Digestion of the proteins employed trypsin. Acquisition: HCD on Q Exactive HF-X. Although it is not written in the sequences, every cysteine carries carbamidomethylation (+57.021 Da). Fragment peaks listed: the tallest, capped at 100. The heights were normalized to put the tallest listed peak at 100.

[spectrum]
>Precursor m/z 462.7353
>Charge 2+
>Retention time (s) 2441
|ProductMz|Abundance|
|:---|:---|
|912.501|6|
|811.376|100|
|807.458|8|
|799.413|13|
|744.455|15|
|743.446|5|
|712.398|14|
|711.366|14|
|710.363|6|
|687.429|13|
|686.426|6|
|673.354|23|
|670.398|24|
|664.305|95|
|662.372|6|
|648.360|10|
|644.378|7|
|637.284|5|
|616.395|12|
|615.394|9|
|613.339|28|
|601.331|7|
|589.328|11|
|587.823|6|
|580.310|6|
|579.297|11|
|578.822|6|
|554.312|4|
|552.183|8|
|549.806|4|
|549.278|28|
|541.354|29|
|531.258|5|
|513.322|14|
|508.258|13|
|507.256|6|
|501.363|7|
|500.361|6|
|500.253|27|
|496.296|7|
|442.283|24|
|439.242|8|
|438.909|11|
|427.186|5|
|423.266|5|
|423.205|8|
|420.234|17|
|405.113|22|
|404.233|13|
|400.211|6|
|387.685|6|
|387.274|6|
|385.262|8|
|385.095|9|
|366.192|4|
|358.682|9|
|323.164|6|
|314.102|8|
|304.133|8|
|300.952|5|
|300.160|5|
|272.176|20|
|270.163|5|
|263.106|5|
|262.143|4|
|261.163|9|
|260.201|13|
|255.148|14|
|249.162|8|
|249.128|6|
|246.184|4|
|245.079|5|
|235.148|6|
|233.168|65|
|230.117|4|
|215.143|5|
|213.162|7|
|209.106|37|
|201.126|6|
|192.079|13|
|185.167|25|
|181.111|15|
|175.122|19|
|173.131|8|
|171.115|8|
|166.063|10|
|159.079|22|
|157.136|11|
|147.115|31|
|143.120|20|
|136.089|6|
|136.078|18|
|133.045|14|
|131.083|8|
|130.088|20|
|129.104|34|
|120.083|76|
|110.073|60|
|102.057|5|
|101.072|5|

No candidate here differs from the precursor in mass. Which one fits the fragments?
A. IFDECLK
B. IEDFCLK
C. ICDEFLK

Best fit: A
Matched b and y ions per candidate: 7 for A, 4 for B and 3 for C.

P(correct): 99%
Assigned peaks: 102.057 [immonium E], 120.083 [immonium F], 129.104 [y1-18], 130.088 [y1-17], 133.045 [immonium C(cam)], 147.115 [y1], 233.168 [a2], 260.201 [y2], 261.163 [b2], 405.113 [int DEC], 420.234 [y3], 549.278 [y4], 552.183 [int FDEC], 664.305 [y5], 811.376 [y6]
Further peaks fit a co-eluting peptide: VREDIVCQLPR (3+, m/z 462.26): 175.122 [y1], 272.176 [y2], 385.262 [y3], 500.253 [b4], 513.322 [y4], 613.339 [b5], 673.354 [y5]